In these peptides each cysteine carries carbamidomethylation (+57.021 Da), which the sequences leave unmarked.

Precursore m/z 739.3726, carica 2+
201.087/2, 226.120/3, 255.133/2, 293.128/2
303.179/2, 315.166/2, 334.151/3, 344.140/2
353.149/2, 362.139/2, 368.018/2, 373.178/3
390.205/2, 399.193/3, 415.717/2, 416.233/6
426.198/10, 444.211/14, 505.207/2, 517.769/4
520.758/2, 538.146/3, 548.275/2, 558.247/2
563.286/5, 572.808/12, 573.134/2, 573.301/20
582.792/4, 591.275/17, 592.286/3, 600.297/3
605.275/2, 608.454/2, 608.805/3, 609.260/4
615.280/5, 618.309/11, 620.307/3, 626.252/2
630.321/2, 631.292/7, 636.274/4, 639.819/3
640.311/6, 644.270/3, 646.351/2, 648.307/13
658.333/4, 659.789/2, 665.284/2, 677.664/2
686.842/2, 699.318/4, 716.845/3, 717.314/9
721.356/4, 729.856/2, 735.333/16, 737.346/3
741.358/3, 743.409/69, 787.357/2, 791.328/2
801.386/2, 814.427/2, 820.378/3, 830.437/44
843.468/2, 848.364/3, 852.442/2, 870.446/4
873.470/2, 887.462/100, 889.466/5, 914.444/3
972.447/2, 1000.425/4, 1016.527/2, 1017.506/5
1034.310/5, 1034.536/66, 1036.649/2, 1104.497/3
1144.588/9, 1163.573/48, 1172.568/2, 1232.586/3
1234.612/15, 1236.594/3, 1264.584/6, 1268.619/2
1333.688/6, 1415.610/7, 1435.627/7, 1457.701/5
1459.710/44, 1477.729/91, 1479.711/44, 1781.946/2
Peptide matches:
1) GSVAEFGSPTELQR 0.99
Monoisotopic mass: 1476.7209 Da; Mass error: +6.6 ppm; Explained intensity: 62%; Cleavages seen: 9 of 13; Measured neutral mass: 1476.731 Da
Assigned peaks: 201.09 [internal-AE]; 226.12 [b3-18]; 303.18 [y2]; 315.17 [b4]; 415.72 [y7^2+]; 426.20 [b5-18]; 444.21 [b5]; 517.77 [y9^2+]; 563.29 [a6]; 591.28 [b6]; 608.81 [y11-18^2+]; 620.31 [a7]; 646.35 [y5]; 648.31 [b7]; 658.33 [y12-18^2+]; 717.31 [b8-18]; 735.33 [b8]; 743.41 [y6]; 830.44 [y7]; 870.45 [y8-17]; 887.46 [y8]; 1016.53 [y9-18]; 1017.51 [y9-17]; 1034.54 [y9]; 1163.57 [y10]; 1234.61 [y11]; 1333.69 [y12]; 1477.73 [prec]

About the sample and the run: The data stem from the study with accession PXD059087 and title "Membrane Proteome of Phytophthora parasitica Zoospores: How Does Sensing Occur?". organism=Phytophthora nicotianae. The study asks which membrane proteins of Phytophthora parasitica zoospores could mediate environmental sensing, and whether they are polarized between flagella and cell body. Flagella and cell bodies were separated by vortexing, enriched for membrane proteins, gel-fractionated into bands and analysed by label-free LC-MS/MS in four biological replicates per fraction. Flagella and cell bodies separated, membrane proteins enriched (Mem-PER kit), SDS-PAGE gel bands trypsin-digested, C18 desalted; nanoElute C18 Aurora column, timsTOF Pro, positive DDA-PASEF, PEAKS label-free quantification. Conditions of this sample: material: zoospore flagella membrane fraction; time: zoospore stage; medium: V8 liquid medium, then 2% water agar for 7 days, zoospores released in water; extract: membrane-enriched (Mem-PER), SDS-PAGE gel band in-gel tryptic digest. Protein cleavage by trypsin. The instrument was timsTOF Pro.